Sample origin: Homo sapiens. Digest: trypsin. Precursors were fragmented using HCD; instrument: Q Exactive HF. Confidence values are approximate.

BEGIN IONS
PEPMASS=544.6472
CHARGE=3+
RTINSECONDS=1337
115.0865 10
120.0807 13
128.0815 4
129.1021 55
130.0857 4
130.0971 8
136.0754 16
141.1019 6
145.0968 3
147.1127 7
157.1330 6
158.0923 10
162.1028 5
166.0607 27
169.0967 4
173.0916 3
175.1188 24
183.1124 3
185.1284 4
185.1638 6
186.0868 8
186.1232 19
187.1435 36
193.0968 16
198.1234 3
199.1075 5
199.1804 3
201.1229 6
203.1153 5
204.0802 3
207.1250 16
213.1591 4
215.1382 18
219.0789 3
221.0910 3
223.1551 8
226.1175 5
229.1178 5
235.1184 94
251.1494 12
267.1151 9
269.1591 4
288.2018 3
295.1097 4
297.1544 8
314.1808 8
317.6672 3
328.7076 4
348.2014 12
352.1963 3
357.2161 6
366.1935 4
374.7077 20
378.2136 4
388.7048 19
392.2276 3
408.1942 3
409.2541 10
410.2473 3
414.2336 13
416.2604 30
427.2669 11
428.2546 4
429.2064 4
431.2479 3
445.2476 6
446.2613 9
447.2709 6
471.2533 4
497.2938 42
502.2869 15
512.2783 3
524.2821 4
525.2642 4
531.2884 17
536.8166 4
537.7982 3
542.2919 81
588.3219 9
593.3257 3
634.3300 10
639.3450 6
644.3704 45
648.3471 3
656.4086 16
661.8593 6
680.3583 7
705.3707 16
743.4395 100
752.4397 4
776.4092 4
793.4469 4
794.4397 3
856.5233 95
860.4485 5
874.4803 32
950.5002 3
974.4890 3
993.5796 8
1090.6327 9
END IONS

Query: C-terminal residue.
Arginine, written R.

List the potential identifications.
(cam)-AGKLDPHLVLDQLR 0.85; else other 0.15

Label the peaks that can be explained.
* 158.0923 = a2+
* 175.1188 = y1+
* 185.1638 = internal LV-CO
* 186.0868 = b2+
* 186.1232 = internal GK
* 201.1229 = internal LD-CO
* 207.1250 = internal PH-CO
* 213.1591 = internal LV
* 223.1551 = internal HL-CO
* 229.1178 = internal LD
* 235.1184 = internal PH
* 251.1494 = internal HL
* 288.2018 = y2+
* 297.1544 = b3-NH3+
* 314.1808 = b3+
* 348.2014 = internal PHL
* 388.7048 = b7++
* 409.2541 = b4-H2O+
* 414.2336 = internal GKLD
* 416.2604 = y3+
* 427.2669 = b4+
* 445.2476 = b8++
* 447.2709 = internal PHLV
* 497.2938 = y8++
* 524.2821 = b5-H2O+
* 525.2642 = b5-NH3+
* 531.2884 = y4+
* 536.8166 = y9-H2O++
* 542.2919 = b5+
* 639.3450 = b6+
* 644.3704 = y5+
* 743.4395 = y6+
* 752.4397 = y13++
* 776.4092 = b7+
* 856.5233 = y7+
* 993.5796 = y8+
* 1090.6327 = y9+

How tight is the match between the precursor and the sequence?
m/z (calc) = 544.6458; error = +2.6 ppm.

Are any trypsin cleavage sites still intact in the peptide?
After K3; 1 in total.

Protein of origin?
Myosin-10 (MYH10, P35580), residues 687 to 700; the same sequence is also encoded elsewhere (other genes: 1).